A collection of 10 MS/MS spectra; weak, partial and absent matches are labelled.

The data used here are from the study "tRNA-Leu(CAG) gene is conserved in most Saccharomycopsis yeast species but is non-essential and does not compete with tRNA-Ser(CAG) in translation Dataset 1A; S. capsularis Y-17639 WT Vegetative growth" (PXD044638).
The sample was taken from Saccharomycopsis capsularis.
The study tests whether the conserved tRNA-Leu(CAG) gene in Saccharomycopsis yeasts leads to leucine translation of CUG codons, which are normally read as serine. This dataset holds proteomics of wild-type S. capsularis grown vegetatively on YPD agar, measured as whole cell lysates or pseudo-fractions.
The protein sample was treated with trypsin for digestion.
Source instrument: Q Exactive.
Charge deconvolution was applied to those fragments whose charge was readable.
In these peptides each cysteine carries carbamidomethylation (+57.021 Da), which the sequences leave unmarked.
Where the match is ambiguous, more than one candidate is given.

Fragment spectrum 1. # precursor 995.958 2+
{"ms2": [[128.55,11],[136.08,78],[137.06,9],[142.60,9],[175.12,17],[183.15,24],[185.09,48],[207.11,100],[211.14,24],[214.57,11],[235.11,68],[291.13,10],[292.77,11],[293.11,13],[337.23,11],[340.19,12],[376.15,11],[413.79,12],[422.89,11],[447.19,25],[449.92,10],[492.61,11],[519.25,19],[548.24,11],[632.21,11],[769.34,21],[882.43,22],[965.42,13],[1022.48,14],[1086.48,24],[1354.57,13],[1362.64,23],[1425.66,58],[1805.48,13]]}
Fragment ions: 175.12 [y1 +R]; 519.25 [y4 +SQQ[Deamidated]]; 769.34 [y6 +SY]; 882.43 [y7 +L]; 1086.48 [y9 +GM[Oxidation]]; 1425.66 [y12 +PLE]; 235.11 [b2 +AY]; 1022.48 [y9-CH4SO]; 447.19 [b4-H2O]; 207.11 [a2]; 183.15 [int(PL-CO)]; 211.14 [int(PL)]; 293.11 [int(YE)]; 340.19 [int(PLE)]; 136.08 [imm(Y)]
Sequences that fit:
* AYETTPLEGM[Oxidation]LSYSQQ[Deamidated]R (50%)
* AYETTPLEGM[Oxidation]LSYSQ[Deamidated]QR (35%)
Positional isomers that this scan does not fully resolve.
Protein match: Peptidase M24 domain-containing protein (DASC09_042280, A0AAV5QPR5)
Protein positions: 178-194

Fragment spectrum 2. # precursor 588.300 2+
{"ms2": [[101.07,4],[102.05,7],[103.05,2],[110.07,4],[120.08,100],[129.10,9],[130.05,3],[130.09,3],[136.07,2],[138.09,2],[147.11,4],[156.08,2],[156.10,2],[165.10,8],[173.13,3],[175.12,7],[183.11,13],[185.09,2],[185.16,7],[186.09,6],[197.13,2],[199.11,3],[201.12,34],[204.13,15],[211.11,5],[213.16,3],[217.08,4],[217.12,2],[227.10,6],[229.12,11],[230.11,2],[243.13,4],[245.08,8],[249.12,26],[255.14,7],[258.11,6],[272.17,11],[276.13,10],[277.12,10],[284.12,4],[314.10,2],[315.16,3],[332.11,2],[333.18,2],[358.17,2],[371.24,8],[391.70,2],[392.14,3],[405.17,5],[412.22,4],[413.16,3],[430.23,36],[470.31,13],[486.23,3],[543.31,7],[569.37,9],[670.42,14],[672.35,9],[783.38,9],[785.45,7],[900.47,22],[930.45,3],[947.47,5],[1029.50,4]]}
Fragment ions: -
Sequences that fit: none found

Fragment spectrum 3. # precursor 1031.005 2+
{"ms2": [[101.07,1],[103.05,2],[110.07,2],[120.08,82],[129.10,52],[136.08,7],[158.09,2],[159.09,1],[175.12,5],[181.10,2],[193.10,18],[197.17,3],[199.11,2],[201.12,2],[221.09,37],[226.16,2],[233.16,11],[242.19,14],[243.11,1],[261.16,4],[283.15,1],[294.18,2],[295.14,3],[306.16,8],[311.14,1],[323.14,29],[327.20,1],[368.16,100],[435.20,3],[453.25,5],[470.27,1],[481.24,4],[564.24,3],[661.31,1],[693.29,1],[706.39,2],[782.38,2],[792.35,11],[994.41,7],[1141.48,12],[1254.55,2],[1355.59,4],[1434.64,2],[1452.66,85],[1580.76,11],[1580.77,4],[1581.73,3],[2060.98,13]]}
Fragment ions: -
Sequences that fit: no peptide assigned

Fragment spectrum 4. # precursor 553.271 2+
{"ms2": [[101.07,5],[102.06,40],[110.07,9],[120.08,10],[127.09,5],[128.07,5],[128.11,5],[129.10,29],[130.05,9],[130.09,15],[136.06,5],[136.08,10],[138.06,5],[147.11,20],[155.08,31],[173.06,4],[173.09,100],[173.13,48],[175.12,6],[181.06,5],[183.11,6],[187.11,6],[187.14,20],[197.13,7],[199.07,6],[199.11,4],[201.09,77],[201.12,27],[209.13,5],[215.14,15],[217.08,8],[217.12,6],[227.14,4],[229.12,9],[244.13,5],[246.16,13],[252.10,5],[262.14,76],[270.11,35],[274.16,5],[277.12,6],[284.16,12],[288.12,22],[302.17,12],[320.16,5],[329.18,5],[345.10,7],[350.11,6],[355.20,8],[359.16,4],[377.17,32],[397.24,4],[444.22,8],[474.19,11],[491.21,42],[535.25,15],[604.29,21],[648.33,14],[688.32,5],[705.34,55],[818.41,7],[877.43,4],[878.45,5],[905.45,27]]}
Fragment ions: 147.11 [y1 +K]; 262.14 [y2 +D]; 377.17 [y3 +N[Deamidated]]; 491.21 [y4 +N]; 604.29 [y5 +I]; 705.34 [y6 +T]; 818.41 [y7 +I]; 905.45 [y8 +S]; 201.09 [b2 +AE]; 288.12 [b3 +S]; 129.10 [y1-H2O]; 130.09 [y1-NH3]; 244.13 [y2-H2O]; 359.16 [y3-H2O]; 474.19 [y4-NH3]; 688.32 [y6-NH3]; 270.11 [b3-H2O]; 173.09 [a2]; 173.13 [int(SI-CO)]; 183.11 [int(SI-H2O)]; 187.14 [int(IT-CO)]; 197.13 [int(IT-H2O)]; 199.07 [int(ES-H2O)]; 201.12 [int(SI)]; 215.14 [int(IT)]; 217.08 [int(ES)]; 284.16 [int(SIT-H2O)]; 302.17 [int(SIT)]; 329.18 [int(TIN)]; 345.10 [int(NN[Deamidated]D)]; 102.06 [imm(E)]
Sequences that fit:
* AESITINN[Deamidated]DK (98%)
Molecular formula: C45H76N12O20
Explained intensity: 76%
Bond coverage: 8 of 9
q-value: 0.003
Protein match: Endoplasmic reticulum chaperone BIP (DASC09_044940, A0AAV5QRU0)
Protein positions: 535-544

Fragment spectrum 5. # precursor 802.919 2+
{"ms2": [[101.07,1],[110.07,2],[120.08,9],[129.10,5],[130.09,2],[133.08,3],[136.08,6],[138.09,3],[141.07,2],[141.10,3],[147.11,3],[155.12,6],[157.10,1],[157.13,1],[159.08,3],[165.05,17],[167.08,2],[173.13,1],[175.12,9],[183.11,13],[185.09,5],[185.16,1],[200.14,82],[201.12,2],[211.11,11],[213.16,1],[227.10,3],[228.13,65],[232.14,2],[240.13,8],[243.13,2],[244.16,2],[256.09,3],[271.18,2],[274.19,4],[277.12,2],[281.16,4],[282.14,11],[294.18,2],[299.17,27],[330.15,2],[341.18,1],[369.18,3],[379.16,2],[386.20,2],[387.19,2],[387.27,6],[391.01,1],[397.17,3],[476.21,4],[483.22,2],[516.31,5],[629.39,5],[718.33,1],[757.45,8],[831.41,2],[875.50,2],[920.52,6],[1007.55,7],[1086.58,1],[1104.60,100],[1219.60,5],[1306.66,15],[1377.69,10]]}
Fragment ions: 175.12 [y1 +R]; 274.19 [y2 +V]; 387.27 [y3 +I]; 516.31 [y4 +E]; 629.39 [y5 +L]; 757.45 [y6 +Q]; 920.52 [y7 +Y]; 1104.60 [y9 +P[Oxidation]A]; 1306.66 [y11 +SD]; 1377.69 [y12 +A]; 228.13 [b2 +NL]; 299.17 [b3 +A]; 386.20 [b4 +S]; 1086.58 [y9-H2O]; 211.11 [b2-NH3]; 281.16 [b3-H2O]; 282.14 [b3-NH3]; 369.18 [b4-NH3]; 483.22 [b5-H2O]; 200.14 [a2]; 271.18 [a3]; 141.07 [int(AS-H2O)]; 157.10 [int(P[Oxidation]A-CO)]; 159.08 [int(AS)]; 185.09 [int(P[Oxidation]A)]; 185.16 [int(IV-CO)]; 213.16 [int(IV)]; 243.13 [int(LE)]; 387.19 [int(LASD)]; 476.21 [int(P[Oxidation]AYQ)]; 101.07 [imm(Q)]; 136.08 [imm(Y)]
Sequences that fit:
* NLASDP[Oxidation]AYQLEIVR (50%)

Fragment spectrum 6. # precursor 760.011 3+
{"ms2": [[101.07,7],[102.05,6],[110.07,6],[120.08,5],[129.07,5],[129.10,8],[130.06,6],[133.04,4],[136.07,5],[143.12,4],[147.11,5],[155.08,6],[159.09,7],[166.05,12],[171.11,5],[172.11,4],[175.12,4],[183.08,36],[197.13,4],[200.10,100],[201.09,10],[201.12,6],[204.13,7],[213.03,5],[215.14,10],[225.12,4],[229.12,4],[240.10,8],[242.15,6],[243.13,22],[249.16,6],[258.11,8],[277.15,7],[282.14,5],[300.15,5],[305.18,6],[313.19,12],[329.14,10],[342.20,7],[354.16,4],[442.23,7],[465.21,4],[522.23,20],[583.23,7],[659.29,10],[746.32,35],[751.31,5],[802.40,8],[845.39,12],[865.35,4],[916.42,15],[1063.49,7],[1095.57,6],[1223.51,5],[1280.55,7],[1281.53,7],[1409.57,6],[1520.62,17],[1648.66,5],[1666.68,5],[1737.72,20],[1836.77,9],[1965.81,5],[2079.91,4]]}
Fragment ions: 147.11 [y1 +K]; 204.13 [y2 +G]; 305.18 [y3 +T]; 465.21 [y4 +C]; 522.23 [y5 +G]; 659.29 [y6 +H]; 746.32 [y7 +S]; 845.39 [y8 +V]; 916.42 [y9 +A]; 1063.49 [y10 +F]; 1223.51 [y11 +C]; 1280.55 [y12 +G]; 1409.57 [y13 +E]; 1666.68 [y15 +EQ]; 1737.72 [y16 +A]; 1836.77 [y17 +V]; 1965.81 [y18 +Q[Deamidated]]; 200.10 [b2 +AQ]; 313.19 [b3 +I]; 442.23 [b4 +Q[Deamidated]]; 129.10 [y1-H2O]; 1520.62 [y14-NH3]; 1648.66 [y15-H2O]; 183.08 [b2-NH3]; 172.11 [a2]; 143.12 [int(VA-CO)]; 171.11 [int(VA)]; 201.09 [int(AE)]; 201.12 [int(Q[Deamidated]V-CO)]; 215.14 [int(IQ[Deamidated]-CO)]; 229.12 [int(Q[Deamidated]V)]; 240.10 [int(EQ-H2O)]; 242.15 [int(QI)]; 243.13 [int(IQ[Deamidated])]; 258.11 [int(EQ)]; 300.15 [int(Q[Deamidated]VA)]; 329.14 [int(AEQ)]; 342.20 [int(IQ[Deamidated]V)]; 101.07 [imm(Q)]; 102.05 [imm(E)]; 110.07 [imm(H)]; 120.08 [imm(F)]; 133.04 [imm(C(cam))]
Sequences that fit:
* AQIQ[Deamidated]VAEQEGCFAVSHGCTGK (90%)
Molecular formula: C94H148N28O34S2
Explained intensity: 80%
Bond coverage: 18 of 20
Protein match: Argininosuccinate synthase (DASC09_049070, A0AAV5QT51)
Protein positions: 100-120

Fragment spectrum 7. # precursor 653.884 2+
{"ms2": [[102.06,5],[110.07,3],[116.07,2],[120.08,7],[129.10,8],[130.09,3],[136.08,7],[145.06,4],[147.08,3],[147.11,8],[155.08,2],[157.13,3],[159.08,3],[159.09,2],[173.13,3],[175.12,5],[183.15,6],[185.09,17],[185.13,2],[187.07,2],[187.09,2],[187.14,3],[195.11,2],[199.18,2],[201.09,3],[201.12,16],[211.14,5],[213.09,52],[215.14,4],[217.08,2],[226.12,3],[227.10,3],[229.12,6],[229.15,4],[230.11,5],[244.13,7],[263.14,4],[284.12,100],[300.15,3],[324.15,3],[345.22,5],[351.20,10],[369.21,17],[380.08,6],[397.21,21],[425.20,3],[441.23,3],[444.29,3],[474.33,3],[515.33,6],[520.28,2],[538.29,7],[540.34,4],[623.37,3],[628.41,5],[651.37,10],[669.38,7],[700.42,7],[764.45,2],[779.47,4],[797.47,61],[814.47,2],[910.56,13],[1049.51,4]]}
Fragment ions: 147.11 [y1 +K]; 474.33 [y4 +TLL]; 700.42 [y6 +PE]; 797.47 [y7 +P]; 910.56 [y8 +L]; 213.09 [b2 +[Delta:H(2)C(2)]-AD]; 284.12 [b3 +A]; 397.21 [b4 +I]; 129.10 [y1-H2O]; 130.09 [y1-NH3]; 185.09 [a2]; 369.21 [a4]; 157.13 [int(AI-CO)]; 159.08 [int(DA-CO)]; 183.15 [int(LP-CO)]; 185.13 [int(AI)]; 187.07 [int(DA)]; 187.14 [int(TL-CO)]; 195.11 [int(PP)]; 211.14 [int(LP)]; 215.14 [int(TL)]; 227.10 [int(PE)]; 300.15 [int(DAI)]; 324.15 [int(PPE)]; 425.20 [int(PPET)]; 441.23 [int(PETL)]; 538.29 [int(PPETL)]; 651.37 [int(PPETLL)]; 102.06 [imm(E)]
Sequences that fit:
* [Delta:H(2)C(2)]-ADAILPPETLLK (85%)
Explained intensity: 71%
Bond coverage: 7 of 11
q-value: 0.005
Protein match: Ribosomal 60S subunit protein L7A (DASC09_000330, A0AAV5QD89)
Protein positions: 13-24

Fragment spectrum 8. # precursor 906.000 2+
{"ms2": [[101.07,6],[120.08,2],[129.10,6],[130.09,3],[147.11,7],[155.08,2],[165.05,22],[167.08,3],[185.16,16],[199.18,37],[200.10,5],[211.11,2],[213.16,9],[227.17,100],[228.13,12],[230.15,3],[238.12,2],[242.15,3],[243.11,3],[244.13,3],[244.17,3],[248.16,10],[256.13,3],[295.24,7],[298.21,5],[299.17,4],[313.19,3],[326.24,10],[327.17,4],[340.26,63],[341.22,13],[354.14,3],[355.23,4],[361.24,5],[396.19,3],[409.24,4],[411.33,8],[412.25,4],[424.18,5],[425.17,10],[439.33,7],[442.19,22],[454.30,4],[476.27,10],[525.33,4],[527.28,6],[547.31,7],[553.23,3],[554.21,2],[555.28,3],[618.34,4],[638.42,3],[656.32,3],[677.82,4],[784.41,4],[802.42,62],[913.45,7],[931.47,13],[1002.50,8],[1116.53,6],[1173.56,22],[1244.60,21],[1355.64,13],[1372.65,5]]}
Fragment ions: 147.11 [y1 +K]; 618.34 [y6]; 802.42 [y8 +PS]; 931.47 [y9 +E]; 1002.50 [y10 +A]; 1116.53 [y11 +N]; 1173.56 [y12 +G]; 1244.60 [y13 +A]; 1372.65 [y14 +Q]; 227.17 [b2 +LL]; 340.26 [b3 +L]; 439.33 [b4 +V]; 638.42 [b6 +QA]; 129.10 [y1-H2O]; 130.09 [y1-NH3]; 784.41 [y8-H2O]; 913.45 [y9-H2O]; 1355.64 [y14-NH3]; 677.82 [y14-H2O++]; 199.18 [a2]; 185.16 [int(LV-CO)]; 200.10 [int(QA)]; 213.16 [int(LV)]; 228.13 [int(VQ)]; 243.11 [int(AGN)]; 299.17 [int(VQA)]; 326.24 [int(LLV)]; 341.22 [int(LVQ)]; 412.25 [int(LVQA)]; 454.30 [int(LLVQ)]; 101.07 [imm(Q)]
Sequences that fit:
* LLLVQAGNAEPSVADVSK (99%)
Molecular formula: C79H135N21O27
Explained intensity: 73%
Bond coverage: 11 of 17
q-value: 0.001
Protein match: Ribosomal protein P2A (DASC09_031280, A0AAV5QNR6)
Protein positions: 8-25

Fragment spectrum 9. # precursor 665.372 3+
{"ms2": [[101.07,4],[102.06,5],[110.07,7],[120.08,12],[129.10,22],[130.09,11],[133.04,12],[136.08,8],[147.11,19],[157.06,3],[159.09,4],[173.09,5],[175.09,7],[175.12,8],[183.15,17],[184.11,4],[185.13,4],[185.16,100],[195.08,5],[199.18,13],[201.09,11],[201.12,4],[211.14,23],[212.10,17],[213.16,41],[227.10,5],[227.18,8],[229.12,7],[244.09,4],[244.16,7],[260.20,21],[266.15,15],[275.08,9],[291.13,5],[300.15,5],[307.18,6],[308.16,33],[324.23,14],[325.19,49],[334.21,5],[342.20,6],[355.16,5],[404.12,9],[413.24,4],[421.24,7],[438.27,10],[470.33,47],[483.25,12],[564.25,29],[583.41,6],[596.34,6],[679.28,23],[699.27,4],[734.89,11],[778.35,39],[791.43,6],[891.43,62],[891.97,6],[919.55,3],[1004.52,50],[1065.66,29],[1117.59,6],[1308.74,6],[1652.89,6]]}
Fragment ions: 147.11 [y1 +K]; 260.20 [y2 +I]; 470.33 [y4 +PL]; 583.41 [y5 +I]; 1065.66 [y9]; 1308.74 [y11 +NE]; 734.89 [y12++ +C]; 791.43 [y13++ +L]; 1652.89 [y14 +A]; 213.16 [b2 +LV]; 342.20 [b3 +E]; 413.24 [b4 +A]; 129.10 [y1-H2O]; 130.09 [y1-NH3]; 185.16 [a2]; 300.15 [int(VEA)]; 324.23 [int(IPL)]; 355.16 [int(PE[Methyl]N)]; 404.12 [int(CNE)]; 483.25 [int(PE[Methyl]NK)]; 596.34 [int(PE[Methyl]NKI)]; 102.06 [imm(E)]; 133.04 [imm(C(cam))]
Sequences that fit:
* LVEALCNEPE[Methyl]NKIPLIK (65%)
* LVEALCNEPENK[Methyl]IPLIK (25%)
Positional isomers that this scan does not fully resolve.
Protein match: 40S ribosomal protein S12 (DASC09_016530, A0AAV5QHS4)
Protein positions: 74-90

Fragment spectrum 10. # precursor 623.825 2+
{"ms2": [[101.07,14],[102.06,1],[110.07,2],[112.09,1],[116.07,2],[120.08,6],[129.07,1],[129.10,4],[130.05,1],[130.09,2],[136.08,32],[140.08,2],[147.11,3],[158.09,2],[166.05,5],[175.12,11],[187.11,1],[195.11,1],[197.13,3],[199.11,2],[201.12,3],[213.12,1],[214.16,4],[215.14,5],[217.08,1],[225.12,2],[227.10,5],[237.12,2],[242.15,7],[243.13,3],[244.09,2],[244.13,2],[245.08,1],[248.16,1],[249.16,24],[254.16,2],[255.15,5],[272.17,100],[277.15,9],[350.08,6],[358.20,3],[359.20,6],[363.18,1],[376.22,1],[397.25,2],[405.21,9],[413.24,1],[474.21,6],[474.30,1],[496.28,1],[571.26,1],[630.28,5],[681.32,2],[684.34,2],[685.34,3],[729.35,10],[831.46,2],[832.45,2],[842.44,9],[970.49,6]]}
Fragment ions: -
Sequences that fit: none found